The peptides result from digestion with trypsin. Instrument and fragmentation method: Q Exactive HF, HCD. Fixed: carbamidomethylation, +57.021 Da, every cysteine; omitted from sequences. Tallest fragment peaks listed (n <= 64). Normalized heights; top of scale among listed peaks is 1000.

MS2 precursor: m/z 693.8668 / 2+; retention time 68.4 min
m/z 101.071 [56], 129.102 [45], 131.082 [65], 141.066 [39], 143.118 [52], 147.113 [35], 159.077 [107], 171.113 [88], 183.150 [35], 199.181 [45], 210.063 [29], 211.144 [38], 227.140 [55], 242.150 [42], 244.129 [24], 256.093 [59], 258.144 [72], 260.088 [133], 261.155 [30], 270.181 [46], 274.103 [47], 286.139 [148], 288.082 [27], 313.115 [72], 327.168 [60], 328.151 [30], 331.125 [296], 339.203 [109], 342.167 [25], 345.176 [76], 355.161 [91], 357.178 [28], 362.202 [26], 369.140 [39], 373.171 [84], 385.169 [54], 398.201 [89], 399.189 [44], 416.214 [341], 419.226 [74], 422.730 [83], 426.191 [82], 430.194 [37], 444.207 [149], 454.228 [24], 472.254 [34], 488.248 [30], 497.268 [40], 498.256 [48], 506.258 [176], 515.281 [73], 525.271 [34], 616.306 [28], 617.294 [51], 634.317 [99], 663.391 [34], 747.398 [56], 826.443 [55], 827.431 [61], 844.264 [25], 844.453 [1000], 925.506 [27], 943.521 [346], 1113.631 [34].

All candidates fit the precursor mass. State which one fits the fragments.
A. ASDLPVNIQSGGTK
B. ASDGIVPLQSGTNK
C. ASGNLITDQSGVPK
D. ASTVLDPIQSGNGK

The answer is ASDGIVPLQSGTNK, option B. The counts of b and y ions that match are 5 for A, 15 for B, 3 for C and 3 for D.

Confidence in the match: 0.99
Interpreted peaks: {"101.071": "immonium Q", "129.102": "y1-18", "131.082": "a2", "141.066": "b2-18", "143.118": "internal-GI-28", "147.113": "y1", "159.077": "b2", "171.113": "internal-GI", "183.150": "internal-PL-28", "211.144": "internal-PL", "242.150": "internal-LQ", "244.129": "y2-17", "256.093": "b3-18", "260.088": "internal-SDG", "261.155": "y2", "270.181": "internal-GIV", "274.103": "b3", "286.139": "internal-DGI", "313.115": "b4-18", "331.125": "b4", "339.203": "internal-PLQ", "345.176": "y3-17", "362.202": "y3", "373.171": "internal-SDGI", "416.214": "a5", "419.226": "y4", "422.730": "y8^2", "444.207": "b5", "488.248": "y5-18", "506.258": "y5", "525.271": "b6-18", "616.306": "y6-18", "617.294": "y6-17", "634.317": "y6", "747.398": "y7", "826.443": "y8-18", "827.431": "y8-17", "844.453": "y8", "925.506": "y9-18", "943.521": "y9", "1113.631": "y11"}